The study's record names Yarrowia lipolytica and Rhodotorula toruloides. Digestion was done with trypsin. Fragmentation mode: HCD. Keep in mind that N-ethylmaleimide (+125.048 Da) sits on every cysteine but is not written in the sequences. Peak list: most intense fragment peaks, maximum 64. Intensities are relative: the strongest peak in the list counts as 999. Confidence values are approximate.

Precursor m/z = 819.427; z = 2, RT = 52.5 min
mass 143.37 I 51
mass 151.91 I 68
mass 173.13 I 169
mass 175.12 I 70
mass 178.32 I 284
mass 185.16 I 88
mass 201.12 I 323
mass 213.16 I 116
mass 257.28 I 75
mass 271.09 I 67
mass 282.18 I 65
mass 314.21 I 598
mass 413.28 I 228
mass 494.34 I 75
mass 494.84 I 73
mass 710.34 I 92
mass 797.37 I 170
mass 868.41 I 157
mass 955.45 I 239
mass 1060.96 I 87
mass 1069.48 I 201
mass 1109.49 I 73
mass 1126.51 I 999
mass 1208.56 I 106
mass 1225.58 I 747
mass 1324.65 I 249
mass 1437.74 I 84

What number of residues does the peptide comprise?
Residue count: 16.

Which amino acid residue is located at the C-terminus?
R (arginine).

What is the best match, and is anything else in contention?
  TVLVVGNSASGYDVTR, probability 0.99

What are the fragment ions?
1126.51 y11; 1225.58 y12; 314.21 b3; 201.12 b2; 1324.65 y13; 955.45 y9; 413.28 b4; 1069.48 y10; 797.37 y7; 173.13 a2; 868.41 y8; 213.16 internal VL; 1208.56 y12-NH3; 710.34 y6; 185.16 internal VL-CO; 1437.74 y14; 494.34 b5-H2O; 1109.49 y11-NH3; 175.12 y1

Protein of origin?
Putative flavin dependent monooxygenase (FGENESH: predicted gene_7.235, A0A0K3CE21, Rhodotorula toruloides), residues 220 to 235.

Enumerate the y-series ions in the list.
y1, y6, y7, y8, y9, y10, y11, y12, y13 and y14.

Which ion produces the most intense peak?
The m/z 1126.51 peak is y11, meaning the last 11 residues (GNSASGYDVTR), charge 1+.

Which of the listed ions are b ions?
b2, b3 and b4.